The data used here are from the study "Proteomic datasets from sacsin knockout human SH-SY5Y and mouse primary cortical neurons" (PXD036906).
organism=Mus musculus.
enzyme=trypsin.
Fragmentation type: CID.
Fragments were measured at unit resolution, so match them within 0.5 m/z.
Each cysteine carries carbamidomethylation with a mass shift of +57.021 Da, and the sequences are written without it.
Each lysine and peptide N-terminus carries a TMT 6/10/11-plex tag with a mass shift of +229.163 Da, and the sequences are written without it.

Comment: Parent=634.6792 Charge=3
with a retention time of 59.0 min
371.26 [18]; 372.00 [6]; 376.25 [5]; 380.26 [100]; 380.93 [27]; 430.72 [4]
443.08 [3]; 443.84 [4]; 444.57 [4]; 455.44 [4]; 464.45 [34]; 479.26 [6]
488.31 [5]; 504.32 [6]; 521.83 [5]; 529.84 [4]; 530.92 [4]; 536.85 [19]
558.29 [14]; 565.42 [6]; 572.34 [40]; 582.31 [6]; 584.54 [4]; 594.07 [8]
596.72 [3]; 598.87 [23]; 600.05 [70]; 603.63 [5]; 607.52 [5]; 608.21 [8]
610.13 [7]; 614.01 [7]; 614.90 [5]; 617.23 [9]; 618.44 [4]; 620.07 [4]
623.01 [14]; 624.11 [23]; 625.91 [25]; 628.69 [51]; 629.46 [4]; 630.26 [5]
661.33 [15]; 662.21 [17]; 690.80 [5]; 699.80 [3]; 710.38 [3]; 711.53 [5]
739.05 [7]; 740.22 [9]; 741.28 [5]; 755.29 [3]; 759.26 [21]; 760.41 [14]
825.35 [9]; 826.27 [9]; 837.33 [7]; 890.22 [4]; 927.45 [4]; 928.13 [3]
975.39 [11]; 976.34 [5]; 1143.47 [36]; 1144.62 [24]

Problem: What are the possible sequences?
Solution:
1) EESLATDPAPGTQK (confident, 99%)

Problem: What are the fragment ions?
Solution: 376.25 (y1); 380.26 (y5^2 or b5^2); 464.45 (y7^2); 504.32 (y2); 521.83 (y8^2); 536.85 (b8^2); 572.34 (y9^2 or b9^2); 598.87 (y10-H2O^2); 628.69 (precursor-H2O^3); 662.21 (y4); 759.26 (b5 or y5); 927.45 (y7); 975.39 (b7); 976.34 (b7 13C); 1143.47 (y9 or b9)